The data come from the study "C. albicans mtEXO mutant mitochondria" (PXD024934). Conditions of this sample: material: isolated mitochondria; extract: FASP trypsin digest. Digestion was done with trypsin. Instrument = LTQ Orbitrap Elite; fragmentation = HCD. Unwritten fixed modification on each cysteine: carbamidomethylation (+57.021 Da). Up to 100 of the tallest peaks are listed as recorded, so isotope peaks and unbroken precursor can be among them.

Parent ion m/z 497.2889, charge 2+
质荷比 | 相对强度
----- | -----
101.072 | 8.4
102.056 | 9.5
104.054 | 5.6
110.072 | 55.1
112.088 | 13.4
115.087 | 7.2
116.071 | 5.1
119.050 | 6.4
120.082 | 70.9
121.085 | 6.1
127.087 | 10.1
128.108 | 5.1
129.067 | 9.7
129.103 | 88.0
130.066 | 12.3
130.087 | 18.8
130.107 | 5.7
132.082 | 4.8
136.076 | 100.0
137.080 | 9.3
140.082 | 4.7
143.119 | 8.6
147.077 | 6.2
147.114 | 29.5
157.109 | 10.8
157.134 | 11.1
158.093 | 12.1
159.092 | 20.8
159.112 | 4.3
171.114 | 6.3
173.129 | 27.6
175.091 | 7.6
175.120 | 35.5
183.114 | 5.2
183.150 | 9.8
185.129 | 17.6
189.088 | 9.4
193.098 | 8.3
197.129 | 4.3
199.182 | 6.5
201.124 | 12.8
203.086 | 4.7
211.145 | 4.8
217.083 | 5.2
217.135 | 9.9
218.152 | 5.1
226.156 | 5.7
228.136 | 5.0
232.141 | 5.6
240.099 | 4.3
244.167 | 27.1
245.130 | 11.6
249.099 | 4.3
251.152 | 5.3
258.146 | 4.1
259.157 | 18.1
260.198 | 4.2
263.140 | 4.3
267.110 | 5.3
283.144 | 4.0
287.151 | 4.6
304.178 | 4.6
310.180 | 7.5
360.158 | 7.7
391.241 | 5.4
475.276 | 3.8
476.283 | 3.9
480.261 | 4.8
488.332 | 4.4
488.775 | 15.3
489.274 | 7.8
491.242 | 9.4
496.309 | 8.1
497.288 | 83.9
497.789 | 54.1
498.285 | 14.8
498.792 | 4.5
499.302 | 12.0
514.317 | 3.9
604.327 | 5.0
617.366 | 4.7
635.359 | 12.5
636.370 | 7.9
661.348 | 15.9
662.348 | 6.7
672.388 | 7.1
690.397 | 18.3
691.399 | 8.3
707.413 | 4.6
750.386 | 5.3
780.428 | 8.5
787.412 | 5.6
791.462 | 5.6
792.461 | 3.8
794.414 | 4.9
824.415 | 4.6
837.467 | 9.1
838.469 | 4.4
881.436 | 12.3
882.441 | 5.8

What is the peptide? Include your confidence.
* RFPITGFR [near certain, 99%]

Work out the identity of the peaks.
m/z 112.088: imm. R-NH3
m/z 120.082: imm. F
m/z 121.085: imm. F iso1
m/z 157.109: y1-H2O
m/z 158.093: y1-NH3
m/z 175.120: y1
m/z 287.151: b2-NH3
m/z 304.178: b2
m/z 480.261: y4
m/z 488.775: prec-NH3++
m/z 489.274: prec-NH3++ iso1
m/z 497.288: prec++
m/z 497.789: prec++ iso1
m/z 514.317: b4
m/z 672.388: b6
m/z 690.397: y6
m/z 691.399: y6 iso1
m/z 837.467: y7
m/z 838.469: y7 iso1

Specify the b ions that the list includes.
b2, b4 and b6.